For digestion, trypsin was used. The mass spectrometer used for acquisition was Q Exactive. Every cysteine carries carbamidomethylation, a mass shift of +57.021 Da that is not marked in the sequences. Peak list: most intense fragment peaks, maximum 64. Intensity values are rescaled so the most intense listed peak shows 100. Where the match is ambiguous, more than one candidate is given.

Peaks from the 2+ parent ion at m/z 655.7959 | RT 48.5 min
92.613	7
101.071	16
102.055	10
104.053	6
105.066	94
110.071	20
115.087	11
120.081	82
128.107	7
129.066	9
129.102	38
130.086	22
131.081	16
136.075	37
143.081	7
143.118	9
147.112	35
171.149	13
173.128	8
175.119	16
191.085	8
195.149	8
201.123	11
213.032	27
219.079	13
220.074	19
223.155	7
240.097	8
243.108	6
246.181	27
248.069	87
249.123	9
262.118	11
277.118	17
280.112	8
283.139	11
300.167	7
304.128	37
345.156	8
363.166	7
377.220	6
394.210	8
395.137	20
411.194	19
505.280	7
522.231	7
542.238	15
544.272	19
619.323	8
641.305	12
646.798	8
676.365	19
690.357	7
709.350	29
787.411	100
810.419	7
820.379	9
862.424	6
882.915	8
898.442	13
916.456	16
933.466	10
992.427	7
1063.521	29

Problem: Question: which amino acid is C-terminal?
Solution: Lysine, written K.

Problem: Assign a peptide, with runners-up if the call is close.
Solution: SCFEPANQMVK - 0.99

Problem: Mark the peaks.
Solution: 101.071 = immonium Q, 102.055 = immonium E, 104.053 = immonium M, 120.081 = immonium F, 129.102 = y1-H2O, 130.086 = y1-NH3, 147.112 = y1, 220.074 = a2, 243.108 = int(NQ), 246.181 = y2, 248.069 = b2, 249.123 = int(FE-CO), 277.118 = int(FE), 283.139 = int(PAN), 377.220 = y3, 394.210 = y7++, 395.137 = b3, 505.280 = y4, 542.238 = int(PANQM), 619.323 = y5, 641.305 = int(PANQMV), 690.357 = y6, 787.411 = y7, 898.442 = y8-H2O, 916.456 = y8, 1063.521 = y9

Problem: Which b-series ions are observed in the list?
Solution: b2 and b3.

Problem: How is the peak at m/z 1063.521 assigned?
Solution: The peak at m/z 1063.521 comes from y9, that is, the last 9 residues (FEPANQMVK), charge 1+.

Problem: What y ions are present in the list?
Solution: y1, y2, y3, y4, y5, y6, y7, y8 and y9.